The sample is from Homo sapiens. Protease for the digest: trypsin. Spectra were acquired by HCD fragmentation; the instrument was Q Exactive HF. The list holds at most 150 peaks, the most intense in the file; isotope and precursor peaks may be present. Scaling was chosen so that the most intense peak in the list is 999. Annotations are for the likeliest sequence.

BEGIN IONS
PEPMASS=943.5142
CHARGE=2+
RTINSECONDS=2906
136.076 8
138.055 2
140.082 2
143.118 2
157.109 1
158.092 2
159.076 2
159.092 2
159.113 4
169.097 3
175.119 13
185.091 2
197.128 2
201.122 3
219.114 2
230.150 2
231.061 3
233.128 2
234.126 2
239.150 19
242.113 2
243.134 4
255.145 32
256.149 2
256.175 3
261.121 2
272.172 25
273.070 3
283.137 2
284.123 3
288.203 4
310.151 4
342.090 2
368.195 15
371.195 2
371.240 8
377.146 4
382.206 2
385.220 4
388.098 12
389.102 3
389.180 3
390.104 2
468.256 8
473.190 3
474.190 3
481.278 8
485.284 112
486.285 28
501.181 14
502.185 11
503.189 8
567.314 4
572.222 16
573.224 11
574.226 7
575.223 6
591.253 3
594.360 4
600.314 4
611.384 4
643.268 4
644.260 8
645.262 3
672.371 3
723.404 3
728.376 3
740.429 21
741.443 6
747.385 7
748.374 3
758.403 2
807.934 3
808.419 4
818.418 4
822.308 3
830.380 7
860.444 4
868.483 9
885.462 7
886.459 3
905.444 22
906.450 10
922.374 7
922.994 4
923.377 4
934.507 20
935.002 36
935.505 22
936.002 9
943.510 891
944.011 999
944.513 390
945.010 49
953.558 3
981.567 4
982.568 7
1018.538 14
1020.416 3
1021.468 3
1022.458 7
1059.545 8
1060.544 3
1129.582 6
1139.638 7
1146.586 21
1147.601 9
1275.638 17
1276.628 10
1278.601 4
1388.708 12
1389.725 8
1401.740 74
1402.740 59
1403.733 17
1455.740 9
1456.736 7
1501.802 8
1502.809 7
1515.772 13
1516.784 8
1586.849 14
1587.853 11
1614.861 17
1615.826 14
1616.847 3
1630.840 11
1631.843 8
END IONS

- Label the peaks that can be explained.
  y1-H2O (157.11), y1-NH3 (158.09), internal-SA (159.08), y1 (175.12), internal-VP (197.13), internal-IS (201.12), internal-AF (219.11), b2-NH3 (239.15), internal-EL (243.13), y2-NH3 (255.15), y2-NH3 iso1 (256.15), b2 (256.18), y2 (272.17), b3-NH3 (368.20), internal-LEQ (371.20), y3 (371.24), internal-FDN (377.15), b3 (385.22), y4-NH3 (468.26), b4-NH3 (481.28), y4 (485.28), y4 iso1 (486.29), b5-NH3 (594.36), y5 (600.31), b5 (611.38), b6-NH3 (723.40), b6 (740.43), y6 (747.39), b13^2 (758.40), b14^2 (807.93), y7 (818.42), b7 (868.48), y15-NH3^2 (885.46), y8 (905.44), y8 iso1 (906.45), precursor-H2O^2 (934.51), precursor-NH3^2 (935.00), precursor-NH3^2 iso1 (935.51), precursor-NH3^2 iso2 (936.00), precursor^2 (943.51), precursor^2 iso1 (944.01), precursor^2 iso2 (944.51), precursor^2 iso3 (945.01), b8 (981.57), y9 (1018.54), y10-NH3 (1129.58), b10 (1139.64), y10 (1146.59), y11 (1275.64), y12 (1388.71), b12 (1401.74), b12 iso1 (1402.74), b12 iso2 (1403.73), y13 (1501.80), y13 iso1 (1502.81), b13 (1515.77), b13 iso1 (1516.78), a14 (1586.85), a14 iso1 (1587.85), b14 (1614.86), y14 (1630.84), y14 iso1 (1631.84)

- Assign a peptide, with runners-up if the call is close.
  {"VRELLEQISAFDNVPR": "near certain, 99%"}

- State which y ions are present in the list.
  y1, y2, y3, y4, y5, y6, y7, y8, y9, y10, y11, y12, y13 and y14.

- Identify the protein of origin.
  Cell growth-regulating nucleolar protein (LYAR, Q9NX58), residues 94 to 109.